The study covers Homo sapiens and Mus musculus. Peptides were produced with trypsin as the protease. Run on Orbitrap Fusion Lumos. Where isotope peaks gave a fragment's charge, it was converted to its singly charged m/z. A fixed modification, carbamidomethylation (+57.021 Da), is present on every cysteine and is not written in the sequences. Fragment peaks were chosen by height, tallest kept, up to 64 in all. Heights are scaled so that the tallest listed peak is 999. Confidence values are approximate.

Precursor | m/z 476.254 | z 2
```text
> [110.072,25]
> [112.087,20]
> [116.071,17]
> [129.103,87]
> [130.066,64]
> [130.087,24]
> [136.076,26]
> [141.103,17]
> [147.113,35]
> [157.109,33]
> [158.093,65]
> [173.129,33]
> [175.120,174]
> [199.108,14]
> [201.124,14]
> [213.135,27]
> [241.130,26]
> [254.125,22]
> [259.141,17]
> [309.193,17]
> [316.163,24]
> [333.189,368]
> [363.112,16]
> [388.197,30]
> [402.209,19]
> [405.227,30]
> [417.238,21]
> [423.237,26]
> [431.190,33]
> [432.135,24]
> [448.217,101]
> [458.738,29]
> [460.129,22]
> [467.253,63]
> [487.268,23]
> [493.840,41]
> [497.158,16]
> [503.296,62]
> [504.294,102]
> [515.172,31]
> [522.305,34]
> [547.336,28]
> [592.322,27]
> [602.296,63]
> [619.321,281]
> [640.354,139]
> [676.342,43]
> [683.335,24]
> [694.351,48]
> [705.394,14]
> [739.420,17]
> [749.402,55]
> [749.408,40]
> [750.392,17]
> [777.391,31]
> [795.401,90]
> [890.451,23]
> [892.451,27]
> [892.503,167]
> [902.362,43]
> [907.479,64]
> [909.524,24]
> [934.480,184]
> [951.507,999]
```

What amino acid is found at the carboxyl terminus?
It is arginine (R).

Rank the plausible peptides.
- RTFVN[Deamidated]GTR (confidence 0.99)

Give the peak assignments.
imm. R-NH3 112.087, y1-H2O 157.109, y1-NH3 158.093, y1 175.120, b2-NH3 241.130, y2-NH3 259.141, y3-NH3 316.163, y3 333.189, b3-NH3 388.197, b3 405.227, y4-NH3 431.190, y4 448.217, prec-H2O++ 467.253, b4-NH3 487.268, b4 504.294, b5-NH3 602.296, b5 619.321, b6 676.342, y6 694.351, a7 749.402, b7 777.391, y7 795.401, prec 951.507

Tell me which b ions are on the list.
b3, b4, b5, b6 and b7.

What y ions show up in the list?
y1, y3, y4, y6 and y7.

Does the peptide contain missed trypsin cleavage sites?
1 missed: after R1.

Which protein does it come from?
Unconventional myosin-VIIa (MYO7A, Q13402, Homo sapiens), residues 1233 to 1240; the same sequence is also encoded elsewhere (other genes: 1).